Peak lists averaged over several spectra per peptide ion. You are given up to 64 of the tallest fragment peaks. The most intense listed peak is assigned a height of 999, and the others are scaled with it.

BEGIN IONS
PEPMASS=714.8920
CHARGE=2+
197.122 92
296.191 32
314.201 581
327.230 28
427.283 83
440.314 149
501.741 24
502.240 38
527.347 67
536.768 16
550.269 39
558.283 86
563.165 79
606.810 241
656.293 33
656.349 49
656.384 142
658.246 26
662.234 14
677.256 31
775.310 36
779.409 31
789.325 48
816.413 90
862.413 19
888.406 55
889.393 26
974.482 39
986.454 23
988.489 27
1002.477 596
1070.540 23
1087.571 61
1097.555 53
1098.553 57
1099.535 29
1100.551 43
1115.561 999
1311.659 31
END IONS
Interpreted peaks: 197.12 int. PV; 296.19 y3-H2O; 314.20 y3; 327.23 b3; 427.28 y4; 440.31 b4; 501.74 b9^2; 527.35 b5; 558.28 b10^2; 606.81 b11^2; 656.35 b12^2; 656.38 b6; 816.41 b7; 974.48 a9; 1002.48 b9; 1087.57 a10; 1097.56 b10-H2O; 1098.55 b10-H2O iso1; 1115.56 b10; 1311.66 b12
Match: KVVISEC[Carbamidomethyl]GELPVV [99%]
Monoisotopic mass: 1427.7694 Da | Matched intensity: 85% | Bonds covered: 9 of 12 | Order not fixed by the main ion series: K1-V3, G8-E9

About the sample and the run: The biological material was derived from Zea mays. Acquired with CID fragmentation.